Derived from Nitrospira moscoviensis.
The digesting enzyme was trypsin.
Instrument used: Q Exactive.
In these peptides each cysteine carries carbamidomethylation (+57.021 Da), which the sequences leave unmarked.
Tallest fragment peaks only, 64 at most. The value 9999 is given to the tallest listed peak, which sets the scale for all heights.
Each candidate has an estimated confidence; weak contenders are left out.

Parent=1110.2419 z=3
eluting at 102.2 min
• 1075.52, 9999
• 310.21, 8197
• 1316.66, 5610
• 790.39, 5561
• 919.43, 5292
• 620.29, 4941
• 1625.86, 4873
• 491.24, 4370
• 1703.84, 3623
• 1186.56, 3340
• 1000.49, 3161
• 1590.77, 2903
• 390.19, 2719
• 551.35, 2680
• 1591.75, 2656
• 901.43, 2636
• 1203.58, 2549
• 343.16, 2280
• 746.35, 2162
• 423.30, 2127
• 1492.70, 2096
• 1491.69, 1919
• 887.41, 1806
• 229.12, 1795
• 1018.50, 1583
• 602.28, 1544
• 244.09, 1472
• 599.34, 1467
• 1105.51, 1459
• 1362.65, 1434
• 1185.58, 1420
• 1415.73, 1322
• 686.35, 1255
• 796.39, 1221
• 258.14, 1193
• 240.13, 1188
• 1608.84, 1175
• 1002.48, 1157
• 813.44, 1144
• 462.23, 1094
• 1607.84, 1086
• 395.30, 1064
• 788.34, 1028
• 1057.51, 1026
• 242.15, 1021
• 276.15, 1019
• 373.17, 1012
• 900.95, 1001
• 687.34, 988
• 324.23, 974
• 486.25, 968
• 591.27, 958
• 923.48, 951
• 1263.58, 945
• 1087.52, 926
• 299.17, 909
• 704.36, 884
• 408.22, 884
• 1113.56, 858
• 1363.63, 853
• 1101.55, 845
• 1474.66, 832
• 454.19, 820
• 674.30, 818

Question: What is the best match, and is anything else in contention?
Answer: VENFTLSDQAKEEVIPLVLQGVEGIETNEK
P(correct): 99%

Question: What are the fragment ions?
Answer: 229.12 b2 | 242.15 internal LQ | 244.09 internal EN | 258.14 y2-18 | 276.15 y2 | 299.17 internal LQG | 310.21 internal VIP | 324.23 internal IPL | 343.16 b3 | 373.17 y3-17 | 390.19 y3 | 423.30 internal VIPL | 486.25 internal KEEV | 491.24 y4 | 551.35 internal PLVLQ | 591.27 b5 | 602.28 y5-18 | 620.29 y5 | 686.35 b6-18 | 687.34 b6-17 | 704.36 b6 | 746.35 b13(2+) | 790.39 y7 | 813.44 y15(2+) | 900.95 b16(2+) | 901.43 y8-18 | 919.43 y8 | 1000.49 y9-18 | 1018.50 y9 | 1057.51 y10-18 | 1075.52 y10 | 1087.52 b10-18 | 1105.51 b10 | 1185.58 y11-18 | 1186.56 y11-17 | 1203.58 y11 | 1316.66 y12 | 1362.65 b12 | 1415.73 y13 | 1474.66 b13-17 | 1491.69 b13 | 1492.70 b13 M+1 | 1590.77 b14 | 1607.84 y15-18 | 1608.84 y15-17 | 1625.86 y15 | 1703.84 b15

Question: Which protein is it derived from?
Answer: Antitoxin SocA-like Panacea domain-containing protein (NITMOv2_0917, A0A0K2G8Q2), residues 80 to 109.